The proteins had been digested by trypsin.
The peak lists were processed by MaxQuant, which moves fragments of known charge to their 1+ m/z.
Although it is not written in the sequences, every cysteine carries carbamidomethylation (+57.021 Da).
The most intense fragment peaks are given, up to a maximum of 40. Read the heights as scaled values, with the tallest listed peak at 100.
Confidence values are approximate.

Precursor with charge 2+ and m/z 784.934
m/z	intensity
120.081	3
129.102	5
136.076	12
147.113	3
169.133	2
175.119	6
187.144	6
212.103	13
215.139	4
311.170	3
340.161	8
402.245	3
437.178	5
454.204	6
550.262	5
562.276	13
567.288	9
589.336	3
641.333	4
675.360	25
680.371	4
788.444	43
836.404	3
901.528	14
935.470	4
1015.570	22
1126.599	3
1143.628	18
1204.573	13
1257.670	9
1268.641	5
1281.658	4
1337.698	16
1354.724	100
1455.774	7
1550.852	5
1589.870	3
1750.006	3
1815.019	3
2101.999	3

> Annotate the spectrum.
175.119 y1 +R; 402.245 y3 +NI; 562.276 y4 +C; 675.360 y5 +L; 788.444 y6 +I; 901.528 y7 +I; 1015.570 y8 +N; 1143.628 y9 +Q; 1257.670 y10 +N; 1354.724 y11 +P; 1455.774 y12 +T; 215.139 b2 +LT; 1281.658 b11; 1126.599 y9-NH3; 1337.698 y11-NH3; 187.144 a2; 212.103 int. PN; 340.161 int. PNQ; 454.204 int. PNQN; 567.288 int. PNQNI; 680.371 int. PNQNII

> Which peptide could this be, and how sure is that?
LTPNQNIILCNIR
Assignment confidence: almost certain, 99%
Also possible: none

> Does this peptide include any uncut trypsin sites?
No missed sites.

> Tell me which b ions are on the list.
b2 and b11.

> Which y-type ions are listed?
y1, y3, y4, y5, y6, y7, y8, y9, y10, y11 and y12.

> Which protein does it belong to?
Sulfite reductase 1 [ferredoxin], chloroplastic (SIR1, O82802, Nicotiana tabacum), residues 458 to 470; it is shared, with other genes numbering 2.